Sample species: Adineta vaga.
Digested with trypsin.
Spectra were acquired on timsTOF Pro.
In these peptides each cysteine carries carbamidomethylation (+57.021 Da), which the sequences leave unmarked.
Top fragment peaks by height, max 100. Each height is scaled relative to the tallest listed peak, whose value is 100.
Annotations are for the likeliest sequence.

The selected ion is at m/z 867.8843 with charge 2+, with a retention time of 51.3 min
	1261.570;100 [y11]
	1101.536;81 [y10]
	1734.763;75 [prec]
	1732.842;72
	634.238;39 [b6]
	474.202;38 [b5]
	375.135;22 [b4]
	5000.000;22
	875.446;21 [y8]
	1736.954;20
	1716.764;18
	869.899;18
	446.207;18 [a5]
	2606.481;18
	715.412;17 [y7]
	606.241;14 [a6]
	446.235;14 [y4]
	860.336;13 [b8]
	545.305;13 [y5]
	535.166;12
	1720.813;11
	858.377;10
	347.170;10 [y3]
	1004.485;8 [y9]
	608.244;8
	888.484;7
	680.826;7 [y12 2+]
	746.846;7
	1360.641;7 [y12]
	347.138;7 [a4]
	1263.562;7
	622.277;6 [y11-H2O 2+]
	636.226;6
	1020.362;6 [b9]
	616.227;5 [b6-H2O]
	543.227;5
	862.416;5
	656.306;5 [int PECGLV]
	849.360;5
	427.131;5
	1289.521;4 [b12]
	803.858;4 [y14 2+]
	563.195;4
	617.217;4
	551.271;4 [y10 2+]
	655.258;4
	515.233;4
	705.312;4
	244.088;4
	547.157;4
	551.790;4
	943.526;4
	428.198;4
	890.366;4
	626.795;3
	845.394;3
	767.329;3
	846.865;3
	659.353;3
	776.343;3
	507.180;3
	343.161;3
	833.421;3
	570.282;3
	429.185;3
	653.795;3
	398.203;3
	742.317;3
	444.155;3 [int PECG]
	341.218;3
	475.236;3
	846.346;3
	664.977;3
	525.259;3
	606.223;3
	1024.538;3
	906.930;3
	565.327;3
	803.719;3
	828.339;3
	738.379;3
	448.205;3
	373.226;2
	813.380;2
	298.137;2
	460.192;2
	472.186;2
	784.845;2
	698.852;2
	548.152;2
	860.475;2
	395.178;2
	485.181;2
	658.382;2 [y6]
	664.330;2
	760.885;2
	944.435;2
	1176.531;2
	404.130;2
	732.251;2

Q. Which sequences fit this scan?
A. AGDMVCPECGLVVGDR
How sure: firm, 99%
Alternatives: none close

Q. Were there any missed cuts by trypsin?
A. Count: 0.

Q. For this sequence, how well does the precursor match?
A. From the calculated m/z, 867.8840, an error of +0.3 ppm follows.